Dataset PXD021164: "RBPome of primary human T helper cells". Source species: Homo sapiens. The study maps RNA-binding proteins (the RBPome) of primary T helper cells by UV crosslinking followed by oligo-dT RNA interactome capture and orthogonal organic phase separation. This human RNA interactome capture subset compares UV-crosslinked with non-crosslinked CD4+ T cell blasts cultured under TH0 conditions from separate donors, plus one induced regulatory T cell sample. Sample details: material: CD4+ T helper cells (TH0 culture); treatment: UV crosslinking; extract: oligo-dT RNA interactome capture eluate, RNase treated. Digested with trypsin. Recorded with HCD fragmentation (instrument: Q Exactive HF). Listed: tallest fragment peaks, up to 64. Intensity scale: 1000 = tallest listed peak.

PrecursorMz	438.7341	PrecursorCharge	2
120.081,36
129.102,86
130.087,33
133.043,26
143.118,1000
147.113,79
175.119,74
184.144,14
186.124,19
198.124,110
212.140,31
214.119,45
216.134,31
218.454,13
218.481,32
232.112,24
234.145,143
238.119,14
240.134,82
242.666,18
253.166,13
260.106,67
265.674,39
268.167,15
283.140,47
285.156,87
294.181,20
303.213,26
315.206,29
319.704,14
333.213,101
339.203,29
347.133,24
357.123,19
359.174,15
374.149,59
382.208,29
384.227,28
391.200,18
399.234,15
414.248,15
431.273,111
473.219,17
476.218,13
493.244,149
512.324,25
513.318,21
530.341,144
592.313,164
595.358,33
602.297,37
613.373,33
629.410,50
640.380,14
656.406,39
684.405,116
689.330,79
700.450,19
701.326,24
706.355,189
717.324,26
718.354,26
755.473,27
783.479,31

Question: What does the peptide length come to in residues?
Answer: Its length is 7 residues.

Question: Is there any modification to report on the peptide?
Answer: Yes, it has carbamidomethylation on the N-terminus and carbamidomethylation on C4.

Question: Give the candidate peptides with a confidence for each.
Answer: {"(cam)-LNVC(cam)VSK": 0.90}

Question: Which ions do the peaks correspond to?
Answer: 129.10 = y1-H2O; 130.09 = y1-NH3; 133.04 = Imm-C(cam); 143.12 = a1; 147.11 = y1; 186.12 = internal-NV-CO; 214.12 = internal-NV; 216.13 = y2-H2O; 232.11 = internal-VC(cam)-CO; 234.15 = y2; 238.12 = y4-H2O++; 260.11 = internal-VC(cam); 285.16 = b2; 315.21 = y3-H2O; 333.21 = y3; 359.17 = internal-VC(cam)V; 374.15 = internal-NVC(cam); 384.23 = b3; 473.22 = internal-NVC(cam)V; 476.22 = y4-NH3; 493.24 = y4; 592.31 = y5; 689.33 = y6-NH3; 706.36 = y6

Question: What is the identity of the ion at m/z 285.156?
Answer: The peak at m/z 285.156 is the ion b2, which here means the first 2 residues (LN), charge 1+.

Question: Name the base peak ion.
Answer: The ion at m/z 143.118 is a1, corresponding to the first residue (L), charge 1+, minus CO.